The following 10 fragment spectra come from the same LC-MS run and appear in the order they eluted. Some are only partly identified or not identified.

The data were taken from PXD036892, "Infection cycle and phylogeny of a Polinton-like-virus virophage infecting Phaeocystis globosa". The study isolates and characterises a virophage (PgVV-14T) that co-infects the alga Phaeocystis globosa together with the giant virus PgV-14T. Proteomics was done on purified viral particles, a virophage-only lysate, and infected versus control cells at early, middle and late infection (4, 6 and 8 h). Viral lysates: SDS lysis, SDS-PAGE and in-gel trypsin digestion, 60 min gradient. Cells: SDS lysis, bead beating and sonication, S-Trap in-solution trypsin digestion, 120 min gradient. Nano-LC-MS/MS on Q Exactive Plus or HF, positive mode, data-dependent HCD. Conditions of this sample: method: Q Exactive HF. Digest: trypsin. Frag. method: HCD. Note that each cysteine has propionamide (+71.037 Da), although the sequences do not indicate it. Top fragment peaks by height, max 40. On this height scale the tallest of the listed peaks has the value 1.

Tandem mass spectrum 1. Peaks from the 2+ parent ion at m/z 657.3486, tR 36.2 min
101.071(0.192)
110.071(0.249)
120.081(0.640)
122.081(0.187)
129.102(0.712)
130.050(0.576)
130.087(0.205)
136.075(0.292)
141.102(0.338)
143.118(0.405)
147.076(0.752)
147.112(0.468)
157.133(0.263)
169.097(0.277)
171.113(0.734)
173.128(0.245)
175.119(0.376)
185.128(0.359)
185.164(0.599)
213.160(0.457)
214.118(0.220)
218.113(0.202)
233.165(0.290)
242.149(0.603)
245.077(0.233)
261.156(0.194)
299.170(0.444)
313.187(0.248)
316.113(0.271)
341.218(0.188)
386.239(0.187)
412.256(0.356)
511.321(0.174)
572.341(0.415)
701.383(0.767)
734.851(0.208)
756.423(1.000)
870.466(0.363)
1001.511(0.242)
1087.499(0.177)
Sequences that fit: {"VAAAMNPSPTLNK": "99%"}
Theoretical neutral mass: 1312.6809 Da | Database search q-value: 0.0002
Fragment matches:
* 129.102 = y1-H2O
* 130.087 = y1-NH3
* 143.118 = a2
* 147.112 = y1
* 171.113 = b2
* 214.118 = AAA internal
* 242.149 = b3
* 261.156 = y2
* 313.187 = b4
* 572.341 = y5
* 756.423 = y7
* 870.466 = y8
* 1001.511 = y9

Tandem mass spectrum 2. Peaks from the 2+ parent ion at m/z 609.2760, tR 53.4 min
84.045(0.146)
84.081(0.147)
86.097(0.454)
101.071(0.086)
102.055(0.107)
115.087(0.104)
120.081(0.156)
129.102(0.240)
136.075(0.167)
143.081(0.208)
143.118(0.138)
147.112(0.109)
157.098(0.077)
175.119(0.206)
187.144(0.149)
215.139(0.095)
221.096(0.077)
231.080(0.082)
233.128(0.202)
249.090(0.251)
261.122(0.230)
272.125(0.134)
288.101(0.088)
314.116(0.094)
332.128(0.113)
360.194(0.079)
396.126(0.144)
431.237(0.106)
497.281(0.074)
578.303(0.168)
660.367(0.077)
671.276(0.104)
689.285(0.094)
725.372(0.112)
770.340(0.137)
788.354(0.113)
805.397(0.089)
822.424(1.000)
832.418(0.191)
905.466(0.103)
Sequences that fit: {"M[+15.9949]TM[+15.9949]PFFANAR": "99%"}
Theoretical neutral mass: 1216.5369 Da | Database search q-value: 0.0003
Fragment matches:
* 120.081 = immonium F
* 175.119 = y1
* 221.096 = a2
* 231.080 = b2-H2O
* 249.090 = b2
* 332.128 = b3-CH4SO
* 396.126 = b3
* 431.237 = y4
* 578.303 = y5
* 725.372 = y6
* 805.397 = y7-NH3
* 822.424 = y7
* 905.466 = y8-CH4SO

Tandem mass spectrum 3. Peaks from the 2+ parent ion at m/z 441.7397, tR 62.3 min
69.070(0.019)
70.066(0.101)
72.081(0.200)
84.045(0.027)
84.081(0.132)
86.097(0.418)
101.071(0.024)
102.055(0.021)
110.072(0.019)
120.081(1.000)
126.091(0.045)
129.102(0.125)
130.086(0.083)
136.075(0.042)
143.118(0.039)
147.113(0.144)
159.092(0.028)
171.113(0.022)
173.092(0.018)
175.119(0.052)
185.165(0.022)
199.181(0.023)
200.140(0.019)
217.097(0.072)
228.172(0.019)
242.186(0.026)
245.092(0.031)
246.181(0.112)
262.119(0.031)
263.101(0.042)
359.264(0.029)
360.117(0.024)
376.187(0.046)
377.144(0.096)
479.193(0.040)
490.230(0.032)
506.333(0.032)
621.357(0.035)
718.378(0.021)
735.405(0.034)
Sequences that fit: {"FNDFIVK": "99%"}
Theoretical neutral mass: 881.4647 Da | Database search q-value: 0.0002
Fragment matches:
* 72.081 = immonium V
* 84.081 = immonium K-NH3
* 86.097 = immonium L/I
* 120.081 = immonium F
* 129.102 = y1-H2O
* 130.086 = y1-NH3
* 147.113 = y1
* 228.172 = y2-H2O
* 245.092 = b2-NH3
* 246.181 = y2
* 262.119 = b2
* 263.101 = DF internal
* 359.264 = y3
* 360.117 = b3-NH3
* 376.187 = DFI internal
* 377.144 = b3
* 490.230 = NDFI internal
* 506.333 = y4
* 621.357 = y5
* 718.378 = y6-NH3
* 735.405 = y6

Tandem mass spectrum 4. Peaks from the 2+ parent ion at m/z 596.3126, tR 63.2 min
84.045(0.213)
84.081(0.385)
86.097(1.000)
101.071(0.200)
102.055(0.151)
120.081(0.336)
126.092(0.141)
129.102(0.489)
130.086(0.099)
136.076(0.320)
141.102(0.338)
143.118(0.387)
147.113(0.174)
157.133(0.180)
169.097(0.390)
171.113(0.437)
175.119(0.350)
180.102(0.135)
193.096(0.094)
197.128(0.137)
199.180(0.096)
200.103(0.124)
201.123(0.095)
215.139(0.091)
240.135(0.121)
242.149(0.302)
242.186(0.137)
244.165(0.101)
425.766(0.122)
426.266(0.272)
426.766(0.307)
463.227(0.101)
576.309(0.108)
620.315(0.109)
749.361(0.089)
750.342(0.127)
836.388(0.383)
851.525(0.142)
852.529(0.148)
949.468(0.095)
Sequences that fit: {"AQTAALGWVM[+15.9949]K": "45%", "other": "55%"}
Fragment matches:
* 84.045 = immonium Q-NH3
* 84.081 = immonium K-NH3
* 86.097 = immonium L/I
* 101.071 = immonium Q
* 129.102 = y1-H2O
* 130.086 = y1-NH3
* 147.113 = y1
* 200.103 = b2

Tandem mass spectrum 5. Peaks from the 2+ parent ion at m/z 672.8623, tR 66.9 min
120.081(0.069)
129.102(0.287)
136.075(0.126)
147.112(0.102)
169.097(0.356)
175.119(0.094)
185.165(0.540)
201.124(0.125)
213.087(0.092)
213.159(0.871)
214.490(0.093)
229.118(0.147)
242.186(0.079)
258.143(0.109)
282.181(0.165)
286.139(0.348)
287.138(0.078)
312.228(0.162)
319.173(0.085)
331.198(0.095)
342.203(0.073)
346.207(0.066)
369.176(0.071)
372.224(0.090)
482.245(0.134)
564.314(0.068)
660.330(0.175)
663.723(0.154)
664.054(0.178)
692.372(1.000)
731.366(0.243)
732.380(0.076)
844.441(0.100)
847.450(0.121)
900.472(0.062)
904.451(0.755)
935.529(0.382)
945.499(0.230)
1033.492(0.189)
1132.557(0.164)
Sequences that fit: {"VLVEPDPIYGSR": "99%"}
Theoretical neutral mass: 1343.7085 Da | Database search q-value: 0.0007
Fragment matches:
* 136.075 = immonium Y
* 175.119 = y1
* 185.165 = a2
* 201.124 = VE-CO internal
* 213.087 = PD internal
* 213.159 = b2
* 229.118 = VE internal
* 312.228 = b3
* 319.173 = y3
* 342.203 = LVE internal
* 692.372 = y6
* 904.451 = y8
* 1033.492 = y9
* 1132.557 = y10

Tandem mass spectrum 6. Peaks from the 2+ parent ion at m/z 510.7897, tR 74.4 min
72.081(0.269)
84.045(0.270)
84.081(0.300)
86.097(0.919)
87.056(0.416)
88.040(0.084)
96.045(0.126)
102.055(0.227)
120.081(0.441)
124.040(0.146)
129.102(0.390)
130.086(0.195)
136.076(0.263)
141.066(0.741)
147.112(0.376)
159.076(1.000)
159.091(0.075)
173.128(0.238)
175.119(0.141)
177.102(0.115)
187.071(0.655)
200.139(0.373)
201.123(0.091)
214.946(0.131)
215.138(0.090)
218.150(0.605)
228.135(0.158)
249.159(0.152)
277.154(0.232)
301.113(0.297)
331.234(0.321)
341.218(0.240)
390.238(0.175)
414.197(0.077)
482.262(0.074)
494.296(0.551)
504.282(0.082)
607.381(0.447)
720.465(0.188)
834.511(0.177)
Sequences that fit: {"GENLLYLAK": "99%"}
Theoretical neutral mass: 1019.5651 Da | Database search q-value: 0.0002
Fragment matches:
* 84.045 = immonium E-H2O
* 84.081 = immonium K-NH3
* 86.097 = immonium L/I
* 87.056 = immonium N
* 102.055 = immonium E
* 129.102 = y1-H2O
* 130.086 = y1-NH3
* 136.076 = immonium Y
* 147.112 = y1
* 159.076 = a2
* 187.071 = b2
* 200.139 = y2-H2O
* 201.123 = y2-NH3
* 218.150 = y2
* 228.135 = NL internal
* 249.159 = LY-CO internal
* 277.154 = LY internal
* 301.113 = b3
* 331.234 = y3
* 341.218 = NLL internal
* 390.238 = LLY internal
* 414.197 = b4
* 494.296 = y4
* 504.282 = NLLY internal
* 607.381 = y5
* 720.465 = y6
* 834.511 = y7

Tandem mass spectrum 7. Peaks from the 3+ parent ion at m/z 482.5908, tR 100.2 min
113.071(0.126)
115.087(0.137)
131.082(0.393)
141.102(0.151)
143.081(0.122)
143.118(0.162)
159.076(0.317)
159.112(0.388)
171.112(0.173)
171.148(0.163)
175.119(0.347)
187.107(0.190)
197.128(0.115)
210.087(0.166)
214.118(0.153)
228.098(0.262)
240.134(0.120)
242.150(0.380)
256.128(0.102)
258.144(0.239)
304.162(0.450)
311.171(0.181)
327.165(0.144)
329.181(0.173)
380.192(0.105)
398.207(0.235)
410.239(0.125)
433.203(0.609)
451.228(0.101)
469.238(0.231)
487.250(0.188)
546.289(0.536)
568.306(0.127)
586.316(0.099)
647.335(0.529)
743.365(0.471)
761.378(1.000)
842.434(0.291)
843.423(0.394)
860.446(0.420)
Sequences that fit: {"ASSVAAVVNTLEER": "99%"}
Theoretical neutral mass: 1444.7522 Da | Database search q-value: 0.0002
Fragment matches:
* 115.087 = AA-CO internal
* 131.082 = a2
* 143.081 = AA internal
* 143.118 = VA-CO internal
* 159.076 = b2
* 159.112 = SV-CO internal
* 171.112 = VA internal
* 175.119 = y1
* 187.107 = SV internal
* 214.118 = VN internal
* 228.098 = b3-H2O
* 240.134 = SVA-H2O internal
* 242.150 = VAA internal
* 258.144 = SVA internal
* 304.162 = y2
* 311.171 = NTL-H2O internal
* 327.165 = b4-H2O
* 329.181 = NTL internal
* 398.207 = b5-H2O
* 433.203 = y3
* 469.238 = b6-H2O
* 487.250 = b6
* 546.289 = y4
* 568.306 = b7-H2O
* 586.316 = b7
* 647.335 = y5
* 743.365 = y6-H2O
* 761.378 = y6
* 842.434 = y7-H2O
* 843.423 = y7-NH3
* 860.446 = y7

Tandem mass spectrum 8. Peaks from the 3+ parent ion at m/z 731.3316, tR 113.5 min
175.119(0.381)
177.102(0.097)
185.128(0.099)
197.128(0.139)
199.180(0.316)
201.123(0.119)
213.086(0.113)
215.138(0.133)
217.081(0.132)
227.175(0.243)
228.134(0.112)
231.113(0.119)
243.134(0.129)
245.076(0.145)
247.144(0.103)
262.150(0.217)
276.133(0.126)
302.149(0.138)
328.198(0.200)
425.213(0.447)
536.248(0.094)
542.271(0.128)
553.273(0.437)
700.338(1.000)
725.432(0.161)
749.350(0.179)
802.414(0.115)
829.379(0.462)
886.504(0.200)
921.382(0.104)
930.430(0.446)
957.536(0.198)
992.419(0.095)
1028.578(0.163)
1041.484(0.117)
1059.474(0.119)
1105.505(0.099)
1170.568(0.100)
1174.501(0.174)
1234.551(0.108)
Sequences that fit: {"GAGGLGFELSEDETEFQYSR": "99%"}
Theoretical neutral mass: 2190.9706 Da | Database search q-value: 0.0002
Fragment matches:
* 175.119 = y1
* 201.123 = LS internal
* 215.138 = EL-CO internal
* 217.081 = SE internal
* 228.134 = GGL internal
* 243.134 = EL internal
* 245.076 = ED internal
* 262.150 = y2
* 276.133 = FQ internal
* 425.213 = y3
* 536.248 = y4-NH3
* 542.271 = b7-H2O
* 553.273 = y4
* 700.338 = y5
* 802.414 = b9
* 829.379 = y6
* 930.430 = y7
* 1059.474 = y8
* 1174.501 = y9

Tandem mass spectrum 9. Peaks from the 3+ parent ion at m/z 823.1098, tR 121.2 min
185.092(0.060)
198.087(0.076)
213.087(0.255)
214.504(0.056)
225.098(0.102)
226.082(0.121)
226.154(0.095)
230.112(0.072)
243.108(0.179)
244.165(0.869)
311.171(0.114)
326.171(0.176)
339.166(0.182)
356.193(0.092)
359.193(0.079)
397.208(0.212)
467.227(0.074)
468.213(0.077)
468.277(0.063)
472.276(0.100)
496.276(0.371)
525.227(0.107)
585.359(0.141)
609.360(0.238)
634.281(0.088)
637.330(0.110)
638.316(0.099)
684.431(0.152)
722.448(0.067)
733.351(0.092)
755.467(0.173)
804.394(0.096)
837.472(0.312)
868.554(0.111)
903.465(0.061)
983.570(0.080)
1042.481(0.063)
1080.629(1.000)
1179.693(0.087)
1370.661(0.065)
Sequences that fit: {"QNLEGLKEM[+15.9949]TQVPDIAVIIDPK": "99%"}
Theoretical neutral mass: 2466.3040 Da | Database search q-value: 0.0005
Fragment matches:
* 185.092 = PD-CO internal
* 213.087 = PD internal
* 225.098 = b2-H2O
* 226.082 = b2-NH3
* 226.154 = y2-H2O
* 230.112 = TQ internal
* 243.108 = b2
* 244.165 = y2
* 326.171 = PDI internal
* 339.166 = b3-NH3
* 356.193 = b3
* 359.193 = y3
* 397.208 = PDIA internal
* 467.227 = b4-H2O
* 468.213 = b4-NH3
* 472.276 = y4
* 496.276 = PDIAV internal
* 525.227 = b5-NH3
* 585.359 = y5
* 609.360 = PDIAVI internal
* 637.330 = b6-H2O
* 638.316 = b6-NH3
* 684.431 = y6
* 755.467 = y7
* 868.554 = y8
* 983.570 = y9
* 1042.481 = b9-NH3
* 1080.629 = y10
* 1179.693 = y11
* 1370.661 = b12-NH3

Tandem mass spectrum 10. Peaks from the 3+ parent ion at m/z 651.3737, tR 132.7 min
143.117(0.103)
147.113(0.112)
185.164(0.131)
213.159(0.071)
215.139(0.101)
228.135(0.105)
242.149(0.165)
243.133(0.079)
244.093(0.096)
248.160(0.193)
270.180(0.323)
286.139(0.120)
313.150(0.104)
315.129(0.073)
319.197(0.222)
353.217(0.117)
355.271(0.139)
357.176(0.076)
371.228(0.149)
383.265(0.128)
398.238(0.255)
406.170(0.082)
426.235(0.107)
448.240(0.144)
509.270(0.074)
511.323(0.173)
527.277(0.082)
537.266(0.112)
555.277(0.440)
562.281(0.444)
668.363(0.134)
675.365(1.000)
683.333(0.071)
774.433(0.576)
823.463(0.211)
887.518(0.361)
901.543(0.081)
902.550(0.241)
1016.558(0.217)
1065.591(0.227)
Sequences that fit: {"VGIIQPGTGIELVLNEATK": "99%"}
Theoretical neutral mass: 1951.0990 Da | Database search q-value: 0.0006
Fragment matches:
* 147.113 = y1
* 185.164 = LV-CO internal
* 213.159 = LV internal
* 215.139 = IE-CO internal
* 228.135 = LN internal
* 242.149 = IQ internal
* 243.133 = IE internal
* 244.093 = NE internal
* 248.160 = y2
* 270.180 = b3
* 313.150 = PGTG internal
* 315.129 = NEA internal
* 319.197 = y3
* 355.271 = a4
* 357.176 = LNE internal
* 383.265 = b4
* 426.235 = PGTGI internal
* 448.240 = y4
* 511.323 = b5
* 555.277 = PGTGIE internal
* 562.281 = y5
* 675.365 = y6
* 774.433 = y7
* 823.463 = b9
* 887.518 = y8
* 1016.558 = y9
* 1065.591 = b11